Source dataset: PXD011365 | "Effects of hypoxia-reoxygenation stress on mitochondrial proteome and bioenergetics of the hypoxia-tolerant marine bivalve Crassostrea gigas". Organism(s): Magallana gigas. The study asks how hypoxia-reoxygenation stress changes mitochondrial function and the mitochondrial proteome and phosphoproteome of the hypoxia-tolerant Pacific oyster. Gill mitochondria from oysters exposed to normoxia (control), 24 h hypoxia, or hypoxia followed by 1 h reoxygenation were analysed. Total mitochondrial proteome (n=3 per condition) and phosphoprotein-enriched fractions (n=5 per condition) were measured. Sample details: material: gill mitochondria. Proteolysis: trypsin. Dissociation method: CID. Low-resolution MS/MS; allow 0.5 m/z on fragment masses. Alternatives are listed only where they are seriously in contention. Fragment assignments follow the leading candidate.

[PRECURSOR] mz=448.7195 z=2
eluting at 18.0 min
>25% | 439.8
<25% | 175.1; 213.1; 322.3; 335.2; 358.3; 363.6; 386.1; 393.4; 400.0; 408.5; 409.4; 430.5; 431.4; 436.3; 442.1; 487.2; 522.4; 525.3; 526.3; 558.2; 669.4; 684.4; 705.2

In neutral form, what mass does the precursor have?
First m/z − 1.00728, then × 2: 895.424 Da.

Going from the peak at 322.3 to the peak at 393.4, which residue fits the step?
Gap of 71.1 observed, consistent with residue mass 71.0 for alanine (A).

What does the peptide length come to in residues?
7 residues long.

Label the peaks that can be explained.
y1 +R 175.1 | y2 +F 322.3 | y3 +A 393.4 | y4 +E 522.4 | y5 +M(ox) 669.4 | y5++ 335.2 | b3-NH3 358.3 | b4-NH3 487.2 | b5-NH3 558.2 | prec-H2O++ 439.8

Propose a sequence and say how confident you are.
QVM(ox)EAFR [confident]